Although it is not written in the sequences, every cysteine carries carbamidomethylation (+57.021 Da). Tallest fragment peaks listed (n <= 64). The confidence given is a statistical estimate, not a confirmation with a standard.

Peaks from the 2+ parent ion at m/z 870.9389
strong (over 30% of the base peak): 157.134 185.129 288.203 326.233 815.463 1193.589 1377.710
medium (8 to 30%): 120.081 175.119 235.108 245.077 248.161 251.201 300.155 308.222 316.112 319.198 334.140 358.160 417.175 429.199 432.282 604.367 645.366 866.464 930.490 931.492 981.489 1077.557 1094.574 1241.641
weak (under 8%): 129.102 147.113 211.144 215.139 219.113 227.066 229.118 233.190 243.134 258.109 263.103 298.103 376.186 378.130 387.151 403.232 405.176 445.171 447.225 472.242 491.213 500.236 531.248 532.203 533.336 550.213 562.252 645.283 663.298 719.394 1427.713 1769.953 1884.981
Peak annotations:
immonium F 120.08
y1-18 129.10
y1 147.11
a2 157.13
b2 185.13
y2 248.16
internal-EDA-18 298.10
internal-EDA 316.11
y3 319.20
internal-DAF 334.14
internal-LED 358.16
internal-FLD 376.19
internal-DFD 378.13
b4 429.20
y4 432.28
internal-DAFL 447.23
a5 472.24
internal-LDFD 491.21
b5 500.24
y6 604.37
y7 719.39
y8 866.46
y9 981.49
y10-17 1077.56
y10 1094.57
y11 1241.64
y13 1427.71
Proposed peptides:
#1 ALEDAFLDFDATIATK: firm
Chemical formula: C79H121N17O27
Monoisotopic mass: 1739.8618 Da
Explained intensity: 47%
Bond coverage: 13 of 15
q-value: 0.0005
Residues the ladder does not order: A1-L2, A11-T12

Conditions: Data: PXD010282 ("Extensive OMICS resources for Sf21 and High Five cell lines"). Species listed for the study: Spodoptera frugiperda and Trichoplusia ni. Conditions of this sample: strain: Sf21; material: cells; extract: tryptic peptides, high pH reversed-phase prefractionated; method: MaxQuant Andromeda peak list, HCD FTMS. Enzyme used for proteolysis: trypsin. Note that fragments of known charge are reported as if singly charged.